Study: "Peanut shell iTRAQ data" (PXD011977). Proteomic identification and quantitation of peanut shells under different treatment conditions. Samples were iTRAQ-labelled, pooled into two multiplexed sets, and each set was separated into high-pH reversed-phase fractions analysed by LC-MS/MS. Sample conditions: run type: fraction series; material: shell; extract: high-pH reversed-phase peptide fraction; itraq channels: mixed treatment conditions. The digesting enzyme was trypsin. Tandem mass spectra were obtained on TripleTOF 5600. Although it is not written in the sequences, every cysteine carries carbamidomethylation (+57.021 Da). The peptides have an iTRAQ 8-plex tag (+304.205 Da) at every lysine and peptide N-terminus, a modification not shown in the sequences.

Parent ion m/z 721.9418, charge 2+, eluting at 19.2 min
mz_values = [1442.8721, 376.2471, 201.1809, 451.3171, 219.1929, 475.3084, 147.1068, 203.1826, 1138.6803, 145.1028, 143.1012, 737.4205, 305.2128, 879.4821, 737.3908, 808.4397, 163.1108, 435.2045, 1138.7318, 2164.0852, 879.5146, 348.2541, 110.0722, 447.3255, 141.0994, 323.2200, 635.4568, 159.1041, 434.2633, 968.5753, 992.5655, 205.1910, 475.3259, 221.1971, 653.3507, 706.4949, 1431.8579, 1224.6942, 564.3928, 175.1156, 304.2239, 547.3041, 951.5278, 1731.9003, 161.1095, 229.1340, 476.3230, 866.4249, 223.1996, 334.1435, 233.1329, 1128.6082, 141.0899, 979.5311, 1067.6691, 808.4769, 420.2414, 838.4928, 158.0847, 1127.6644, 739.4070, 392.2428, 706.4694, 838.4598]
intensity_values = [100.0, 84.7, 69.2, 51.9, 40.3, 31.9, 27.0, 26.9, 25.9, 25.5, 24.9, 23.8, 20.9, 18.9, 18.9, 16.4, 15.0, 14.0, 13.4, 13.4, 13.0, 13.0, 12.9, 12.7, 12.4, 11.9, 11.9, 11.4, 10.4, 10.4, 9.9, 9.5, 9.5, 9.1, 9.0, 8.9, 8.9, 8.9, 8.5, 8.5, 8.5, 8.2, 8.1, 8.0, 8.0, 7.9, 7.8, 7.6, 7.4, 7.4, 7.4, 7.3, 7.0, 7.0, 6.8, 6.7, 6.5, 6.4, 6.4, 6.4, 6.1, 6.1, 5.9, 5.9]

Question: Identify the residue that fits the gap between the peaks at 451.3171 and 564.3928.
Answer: The peaks are 113.0757 apart, matching leucine or isoleucine (L/I) with residue mass 113.0841.

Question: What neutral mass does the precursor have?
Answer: The calculation (m/z − 1.00728) × 2 returns 1441.869 Da.

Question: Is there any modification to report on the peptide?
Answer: No, nothing to report.

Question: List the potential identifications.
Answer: AVFDAAIK (secure, 99%)

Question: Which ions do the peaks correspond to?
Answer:
1442.87 precursor
376.25 b1
451.32 y1
737.42 b4
305.21 intact tag
879.48 b6
808.44 b5
348.25 a1
447.33 a2
968.58 y6
992.57 b7
475.33 b2
564.39 y2
951.53 y6-NH3
706.47 y4

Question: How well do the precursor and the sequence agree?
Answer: Against the calculated m/z of 721.9450, the error is -4.4 ppm.

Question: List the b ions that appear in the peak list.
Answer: b1, b2, b4, b5, b6 and b7.

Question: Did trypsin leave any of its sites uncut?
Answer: There are none.

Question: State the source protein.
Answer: non-specific serine/threonine protein kinase (Ahy_A06g030080, A0A445CV71), residues 288 to 295; number of other genes with the same peptide: 5.